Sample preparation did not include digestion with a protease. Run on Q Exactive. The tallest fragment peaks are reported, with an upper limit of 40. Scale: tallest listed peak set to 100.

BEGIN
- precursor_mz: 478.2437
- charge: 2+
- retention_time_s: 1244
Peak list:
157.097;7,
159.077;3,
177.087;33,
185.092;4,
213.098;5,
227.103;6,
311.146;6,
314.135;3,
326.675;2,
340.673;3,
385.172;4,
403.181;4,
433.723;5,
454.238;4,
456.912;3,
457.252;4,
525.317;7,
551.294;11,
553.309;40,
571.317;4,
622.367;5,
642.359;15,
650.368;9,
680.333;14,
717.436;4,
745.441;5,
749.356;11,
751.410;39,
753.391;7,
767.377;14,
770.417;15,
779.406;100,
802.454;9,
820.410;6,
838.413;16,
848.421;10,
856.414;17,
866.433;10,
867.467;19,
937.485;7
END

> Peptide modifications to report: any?
No, none to report.

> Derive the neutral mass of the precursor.
The neutral mass is 954.473 Da, from (m/z − 1.00728) × 2.

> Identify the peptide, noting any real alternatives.
#1 VPREAPESA - highly likely, 90%

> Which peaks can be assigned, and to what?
[(159.077, "y2-H2O"), (177.087, "y2"), (227.103, "int. PE"), (314.135, "int. PES"), (385.172, "y4-H2O"), (403.181, "y4"), (433.723, "b8++"), (454.238, "int. PREA"), (525.317, "a5"), (551.294, "int. PREAP"), (553.309, "b5"), (622.367, "a6"), (650.368, "b6"), (680.333, "int. PREAPE"), (751.410, "a7"), (779.406, "b7"), (838.413, "y8-H2O"), (848.421, "b8-H2O"), (856.414, "y8"), (866.433, "b8")]

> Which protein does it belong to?
Apoptosis-enhancing nuclease (AEN, Q8WTP8), residues 2 to 10.

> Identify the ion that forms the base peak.
The annotation at m/z 779.406 is b7, which stands for the first 7 residues (VPREAPE), charge 1+.

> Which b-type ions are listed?
b5, b6, b7 and b8.

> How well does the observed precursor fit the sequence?
The error is -4.4 ppm, given a calculated m/z of 478.2458.